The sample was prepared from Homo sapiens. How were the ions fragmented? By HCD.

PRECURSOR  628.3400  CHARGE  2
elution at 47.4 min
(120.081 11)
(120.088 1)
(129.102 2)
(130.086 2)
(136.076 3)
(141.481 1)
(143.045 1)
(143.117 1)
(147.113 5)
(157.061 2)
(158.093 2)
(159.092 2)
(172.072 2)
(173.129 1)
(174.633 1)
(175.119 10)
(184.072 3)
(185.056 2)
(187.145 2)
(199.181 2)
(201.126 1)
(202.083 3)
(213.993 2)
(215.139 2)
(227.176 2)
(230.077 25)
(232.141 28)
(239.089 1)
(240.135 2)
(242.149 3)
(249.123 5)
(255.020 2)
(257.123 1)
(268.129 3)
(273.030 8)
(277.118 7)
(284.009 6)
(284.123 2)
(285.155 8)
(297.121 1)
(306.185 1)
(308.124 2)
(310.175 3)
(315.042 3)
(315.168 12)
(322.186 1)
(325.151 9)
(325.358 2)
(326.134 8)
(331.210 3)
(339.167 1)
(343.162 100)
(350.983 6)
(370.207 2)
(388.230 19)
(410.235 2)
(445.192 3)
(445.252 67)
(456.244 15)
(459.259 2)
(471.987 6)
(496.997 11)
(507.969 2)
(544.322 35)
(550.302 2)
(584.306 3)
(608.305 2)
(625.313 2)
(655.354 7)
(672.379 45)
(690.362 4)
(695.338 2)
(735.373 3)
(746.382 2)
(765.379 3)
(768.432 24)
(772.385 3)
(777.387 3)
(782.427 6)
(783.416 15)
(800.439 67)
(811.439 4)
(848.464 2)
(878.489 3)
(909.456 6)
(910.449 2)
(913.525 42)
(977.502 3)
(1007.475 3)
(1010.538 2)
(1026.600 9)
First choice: NDLLQQVGGVGR [0.99]
Formula: C52H90N18O18
Mass error: -2.1 ppm
Share of listed intensity explained: 73%
Cleavages seen: 10 of 11
Protein: Solute carrier family 22 member 6 (SLC22A6, Q4U2R8)
Location: 4-15
Organism: Homo sapiens
Precursor neutral mass: 1254.665 Da
Residues whose order the peaks leave open: N1-D2
Matched peaks: b3 (343.162), y8 (800.439), y5 (445.252), y7 (672.379), y9 (913.525), y6 (544.322), y2 (232.141), b2 (230.077), y4 (388.230), b4 (456.244), y8-NH3 (783.416), a3 (315.168), y1 (175.119), b3-H2O (325.151), y10 (1026.600), internal QVG (285.155), b3-NH3 (326.134), y7-NH3 (655.354), b7 (811.439), b5 (584.306), y3 (331.210), internal LQ (242.149), a2 (202.083), internal LL (227.176), b6-NH3 (695.338), internal LL-CO (199.181), y1-NH3 (158.093), internal LQQ (370.207), internal QQ (257.123)